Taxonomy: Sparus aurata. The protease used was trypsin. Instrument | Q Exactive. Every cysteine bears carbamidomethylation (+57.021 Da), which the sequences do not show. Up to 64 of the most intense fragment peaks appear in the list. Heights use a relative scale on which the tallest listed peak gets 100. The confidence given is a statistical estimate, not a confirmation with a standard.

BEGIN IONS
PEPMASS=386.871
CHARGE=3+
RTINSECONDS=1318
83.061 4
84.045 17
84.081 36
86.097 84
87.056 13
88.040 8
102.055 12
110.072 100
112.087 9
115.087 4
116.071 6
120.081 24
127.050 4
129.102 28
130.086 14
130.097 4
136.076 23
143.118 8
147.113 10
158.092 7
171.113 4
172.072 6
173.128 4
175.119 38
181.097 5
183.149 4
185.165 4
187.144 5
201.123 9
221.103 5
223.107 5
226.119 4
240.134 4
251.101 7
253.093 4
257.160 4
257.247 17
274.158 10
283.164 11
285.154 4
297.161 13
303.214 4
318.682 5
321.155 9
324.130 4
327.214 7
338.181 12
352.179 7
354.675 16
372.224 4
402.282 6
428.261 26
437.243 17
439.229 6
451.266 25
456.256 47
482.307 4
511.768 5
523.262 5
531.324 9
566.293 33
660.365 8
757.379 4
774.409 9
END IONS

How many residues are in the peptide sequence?
Length: 9 residues.

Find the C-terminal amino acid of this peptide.
R = arginine.

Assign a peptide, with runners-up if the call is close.
RLGEHDIYR
Match probability: 0.99

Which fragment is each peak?
immonium E-H2O (84.045) | immonium L/I (86.097) | immonium D (88.040) | immonium E (102.055) | immonium H (110.072) | immonium R-NH3 (112.087) | immonium Y (136.076) | int. LG-CO (143.118) | y1-NH3 (158.092) | int. LG (171.113) | y1 (175.119) | int. HD (253.093) | b5^2 (297.161) | y2-NH3 (321.155) | int. GEH (324.130) | b3 (327.214) | y2 (338.181) | y5^2 (352.179) | b6^2 (354.675) | a4 (428.261) | b4-NH3 (439.229) | y3 (451.266) | b4 (456.256) | y4 (566.293)